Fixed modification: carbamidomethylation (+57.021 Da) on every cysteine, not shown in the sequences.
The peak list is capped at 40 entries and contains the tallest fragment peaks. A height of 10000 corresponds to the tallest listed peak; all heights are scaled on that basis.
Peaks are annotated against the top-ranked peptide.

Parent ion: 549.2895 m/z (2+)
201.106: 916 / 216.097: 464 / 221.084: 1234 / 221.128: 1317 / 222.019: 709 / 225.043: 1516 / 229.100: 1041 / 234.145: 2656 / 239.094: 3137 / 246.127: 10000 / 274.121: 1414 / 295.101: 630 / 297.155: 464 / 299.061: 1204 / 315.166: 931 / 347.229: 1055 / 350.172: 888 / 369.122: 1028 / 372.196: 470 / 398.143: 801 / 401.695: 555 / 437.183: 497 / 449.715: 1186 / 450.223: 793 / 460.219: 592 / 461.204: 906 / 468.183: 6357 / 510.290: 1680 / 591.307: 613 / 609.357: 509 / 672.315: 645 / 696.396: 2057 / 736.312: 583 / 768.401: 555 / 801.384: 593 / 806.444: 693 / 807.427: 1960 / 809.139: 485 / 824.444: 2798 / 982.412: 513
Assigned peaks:
234.145: y2 +SK
347.229: y3 +I
510.290: y4 +Y
609.357: y5 +V
696.396: y6 +S
824.444: y7 +Q
274.121: b2 +CI
806.444: y7-18
807.427: y7-17
246.127: a2
216.097: internal-QS
297.155: internal-QSV-18
315.166: internal-QSV
350.172: internal-SVY
Assignment: CIQSVYISK
Confidence in the match: confident, 99%
Share of listed intensity explained: 49%
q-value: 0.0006
Protein: X-ray repair cross-complementing protein 6 (XRCC6, P12956)
Cleavage: one end was not made by the enzyme

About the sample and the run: The sample comes from Homo sapiens. Sample conditions: strain: HEK293T; material: cells; genotype: HER2 and HA-CB2R overexpression. Protease used: trypsin. Instrument = Q Exactive; fragmentation = HCD.